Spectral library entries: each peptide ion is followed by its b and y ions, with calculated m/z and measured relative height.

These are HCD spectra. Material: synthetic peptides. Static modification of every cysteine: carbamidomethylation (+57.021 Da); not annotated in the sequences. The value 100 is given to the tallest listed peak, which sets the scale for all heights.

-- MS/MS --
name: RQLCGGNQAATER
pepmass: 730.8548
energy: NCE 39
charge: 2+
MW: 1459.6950
# m/z, rel. int. (%), Annotation
175.1190, 100, y1
285.1670, 8, b2
304.1616, 5, y2
398.2510, 19, b3
457.7167, 16, b8++
672.3246, 5, b6
786.3676, 8, b7
903.4279, 16, y9
914.4261, 6, b8
985.4632, 5, b9
1063.4585, 6, y10
1176.5426, 8, y11
1304.6012, 7, y12

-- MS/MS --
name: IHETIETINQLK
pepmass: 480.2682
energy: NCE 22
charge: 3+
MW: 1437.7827
# m/z, rel. int. (%), Annotation
147.1128, 3, y1
251.1503, 2, b2
251.6528, 1, y4++
260.1969, 2, y2
297.6659, 1, b5++
308.1949, 3, y5++
358.7187, 5, y6++
362.1872, 3, b6++
380.1928, 1, b3
388.2554, 2, y3
412.7111, 3, b7++
423.2400, 1, y7++
469.2531, 1, b8++
479.7820, 100, y8++
481.2405, 11, b4
502.2984, 22, y4
526.2745, 1, b9++
594.3246, 9, b5
615.3824, 9, y5
646.8459, 1, b11++
716.4301, 16, y6
723.3672, 7, b6
824.4149, 6, b7
845.4727, 4, y7
937.4989, 1, b8
1179.6005, 1, b10

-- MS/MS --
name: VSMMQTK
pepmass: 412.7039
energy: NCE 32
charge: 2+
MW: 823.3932
# m/z, rel. int. (%), Annotation
147.1128, 21, y1
187.1077, 20, b2
248.1605, 28, y2
363.1697, 3, y6++
376.2191, 16, y3
507.2596, 42, y4
638.3000, 45, y5
725.3320, 100, y6

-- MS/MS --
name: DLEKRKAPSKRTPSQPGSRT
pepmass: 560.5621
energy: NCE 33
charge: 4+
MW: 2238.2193
# m/z, rel. int. (%), Annotation
229.1183, 14, b2
259.1401, 26, y5++
385.7296, 29, b6++
420.2201, 16, y4
421.2481, 49, b7++
466.9198, 56, y13+++
517.2729, 100, y5
532.3057, 57, b14+++
574.9918, 87, b15+++
628.0292, 41, y17+++
671.0434, 87, y18+++
699.8760, 95, y13++
841.4890, 18, b7
861.9841, 22, b15++

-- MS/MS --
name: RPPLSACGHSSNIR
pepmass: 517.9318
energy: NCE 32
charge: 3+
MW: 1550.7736
# m/z, rel. int. (%), Annotation
175.1190, 21, y1
254.1611, 11, b2
288.2030, 3, y2
357.1881, 37, y6++
385.6988, 17, y7++
420.2133, 6, b8++
464.2980, 7, b4
465.7141, 10, y8++
488.7427, 37, b9++
501.2327, 7, y9++
532.2587, 16, b10++
544.7487, 5, y10++
551.3300, 10, b5
576.3100, 100, y5
622.3671, 26, b6
632.7962, 12, b12++
649.8171, 9, y12++
689.3383, 15, b13++
698.3435, 44, y13++
713.3689, 18, y6
770.3904, 28, y7
782.3978, 9, b7
839.4193, 34, b8
930.4210, 7, y8
1088.4901, 5, y10

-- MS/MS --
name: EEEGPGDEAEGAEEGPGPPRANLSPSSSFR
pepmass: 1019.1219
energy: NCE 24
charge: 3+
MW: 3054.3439
# m/z, rel. int. (%), Annotation
175.1190, 2, y1
259.0925, 13, b2
340.6718, 1, y6++
388.1351, 8, b3
409.2194, 1, y3
445.1565, 6, b4
599.2308, 8, b6
611.3204, 1, y11++
659.8467, 5, y12++
680.3362, 13, y6
708.3731, 27, y13++
714.2577, 8, b7
736.8839, 5, y14++
767.3682, 5, y7
785.4102, 36, y15++
813.9210, 64, y16++
843.3003, 9, b8
878.4423, 30, y17++
880.4523, 2, y8
914.3374, 8, b9
942.9636, 39, y18++
978.4821, 16, y19++
994.4952, 3, y9
1006.9929, 100, y20++
1031.4352, 1, b21++
1043.3800, 10, b10
1065.5323, 1, y10
1071.5142, 54, y21++
1100.4015, 2, b11
1107.0327, 56, y22++
1144.9988, 1, b23++
1171.5540, 35, y23++
1188.5148, 1, b24++
1229.0675, 17, y24++
1257.5782, 9, y25++
1300.4812, 2, b13
1306.1046, 32, y26++
1334.6154, 22, y27++
1399.1366, 8, y28++
1429.5238, 4, b14
1486.5452, 2, b15
1640.6194, 1, b17

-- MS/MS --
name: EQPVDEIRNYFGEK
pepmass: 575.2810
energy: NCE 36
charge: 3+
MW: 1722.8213
# m/z, rel. int. (%), Annotation
147.1128, 39, y1
258.1085, 21, b2
276.1554, 7, y2
333.1768, 36, y3
480.2453, 25, y4
513.7720, 19, y8++
578.2933, 21, y9++
635.8068, 60, y10++
643.3086, 3, y5
685.3409, 48, y11++
733.8674, 100, y12++
757.3515, 6, y6
789.3652, 4, b13++
913.4526, 7, y7
1026.5367, 11, y8
1155.5793, 8, y9
1270.6062, 30, y10
1369.6747, 9, y11

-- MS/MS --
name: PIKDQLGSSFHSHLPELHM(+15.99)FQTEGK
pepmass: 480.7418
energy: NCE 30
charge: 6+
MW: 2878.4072
# m/z, rel. int. (%), Annotation
147.1128, 50, y1
204.1343, 100, y2
211.1441, 35, b2
333.1768, 10, y3
348.2080, 8, b6++
404.2120, 6, b11+++
434.2245, 64, y4
444.8799, 34, y11+++
454.2660, 9, b4
478.9090, 54, b13+++
497.2266, 7, y8++
516.6037, 7, b14+++
553.7686, 6, y9++
562.2831, 18, y5
582.3246, 8, b5
591.9688, 33, b16+++
605.8144, 26, b11++
649.3304, 32, b12++
666.8163, 48, y11++
675.3498, 9, b18+++
709.3515, 49, y6
717.8599, 53, b13++
774.4019, 29, b14++
856.3869, 6, y7
887.4496, 21, b16++

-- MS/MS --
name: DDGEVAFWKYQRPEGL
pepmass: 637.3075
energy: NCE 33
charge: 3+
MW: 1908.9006
# m/z, rel. int. (%), Annotation
132.1019, 65, y1
189.1234, 49, y2
231.0612, 100, b2
288.0826, 51, b3
415.2187, 16, y4
417.1252, 32, b4
495.7720, 36, y8++
571.3198, 26, y5
588.8116, 40, y9++
662.3458, 43, y10++
697.8644, 60, y11++
699.3784, 40, y6
747.3986, 49, y12++
840.4307, 45, y14++
862.4418, 96, y7
990.5367, 57, y8
1176.6160, 27, y9
1323.6844, 6, y10

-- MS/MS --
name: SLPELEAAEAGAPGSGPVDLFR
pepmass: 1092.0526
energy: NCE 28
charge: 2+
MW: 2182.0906
# m/z, rel. int. (%), Annotation
175.1190, 8, y1
435.2714, 7, y3
550.2984, 5, y4
669.3454, 5, b6
722.3650, 11, y15++
803.4410, 9, y7
811.4196, 7, b8
940.4622, 9, b9
991.9945, 12, y20++
1011.4993, 4, b10
1044.5472, 100, y10
1068.5208, 6, b11
1115.5844, 14, y11
1139.5579, 8, b12
1172.6058, 44, y12
1243.6429, 26, y13
1372.6855, 12, y14
1443.7227, 12, y15
1514.7598, 11, y16
1643.8024, 7, y17
1748.8337, 8, b19

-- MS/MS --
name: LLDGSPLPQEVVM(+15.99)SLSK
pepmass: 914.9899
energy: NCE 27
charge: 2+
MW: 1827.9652
# m/z, rel. int. (%), Annotation
147.1128, 2, y1
227.1754, 11, b2
234.1448, 8, y2
342.2024, 9, b3
347.2289, 2, y3
399.2238, 3, b4
434.2609, 6, y4
486.2558, 18, b5
567.2972, 42, y10++
581.2963, 9, y5
583.3086, 13, b6
623.8392, 2, y11++
672.3656, 42, y12++
680.3647, 11, y6
696.3926, 22, b7
715.8816, 7, y13++
744.3923, 4, y14++
779.4332, 7, y7
801.9058, 4, y15++
858.4478, 4, y16++
908.4758, 7, y8
1036.5343, 3, y9
1050.5466, 3, b10
1133.5870, 100, y10
1149.6150, 3, b11
1246.6711, 6, y11
1343.7239, 75, y12
1395.7189, 1, b13
1430.7560, 3, y13
1487.7775, 5, y14
1595.8350, 1, b15
1602.8043, 7, y15